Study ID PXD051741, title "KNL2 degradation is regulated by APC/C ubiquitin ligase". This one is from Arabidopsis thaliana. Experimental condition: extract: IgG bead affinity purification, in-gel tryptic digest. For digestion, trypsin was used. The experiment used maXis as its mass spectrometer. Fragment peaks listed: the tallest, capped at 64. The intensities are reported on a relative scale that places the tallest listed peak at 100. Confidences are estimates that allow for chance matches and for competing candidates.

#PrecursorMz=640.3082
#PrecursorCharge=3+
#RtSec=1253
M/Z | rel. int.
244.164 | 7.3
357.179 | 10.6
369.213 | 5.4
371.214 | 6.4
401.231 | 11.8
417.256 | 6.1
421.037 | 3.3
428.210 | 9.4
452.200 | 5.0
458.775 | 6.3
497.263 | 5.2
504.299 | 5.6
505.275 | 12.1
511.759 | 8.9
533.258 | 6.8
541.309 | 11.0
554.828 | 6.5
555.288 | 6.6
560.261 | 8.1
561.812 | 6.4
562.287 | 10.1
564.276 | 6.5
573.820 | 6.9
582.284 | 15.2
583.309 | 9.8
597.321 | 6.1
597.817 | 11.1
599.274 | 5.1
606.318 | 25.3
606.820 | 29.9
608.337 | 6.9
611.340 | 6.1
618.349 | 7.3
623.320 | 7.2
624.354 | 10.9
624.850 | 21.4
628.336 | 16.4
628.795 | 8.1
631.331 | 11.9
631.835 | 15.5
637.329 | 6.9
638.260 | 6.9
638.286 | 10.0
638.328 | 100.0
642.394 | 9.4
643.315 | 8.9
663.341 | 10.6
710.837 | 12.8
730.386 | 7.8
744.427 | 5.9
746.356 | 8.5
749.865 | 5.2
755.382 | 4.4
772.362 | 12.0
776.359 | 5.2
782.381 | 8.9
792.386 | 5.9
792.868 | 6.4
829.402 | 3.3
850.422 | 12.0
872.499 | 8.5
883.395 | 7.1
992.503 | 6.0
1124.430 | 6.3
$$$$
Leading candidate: DLQAAGAEKNEETGAGTTR (90%)
Mods: none | Calculated monoisotopic mass: 1917.9028 Da | Share of listed intensity explained: 18% | Cleavages seen: 8 of 18 | Measured neutral mass: 1917.903 Da | Residues the ladder does not order: D1-Q3, G6-E8, K9-E11, A15-R19
Peak annotations:
b3	357.179
b4	428.210
y5	505.275
y6	562.287
b11++	564.276
y11++	582.284
b12++	628.795
y12-NH3++	638.286
y7	663.341
y14++	710.837
y15++	746.356
y8	792.386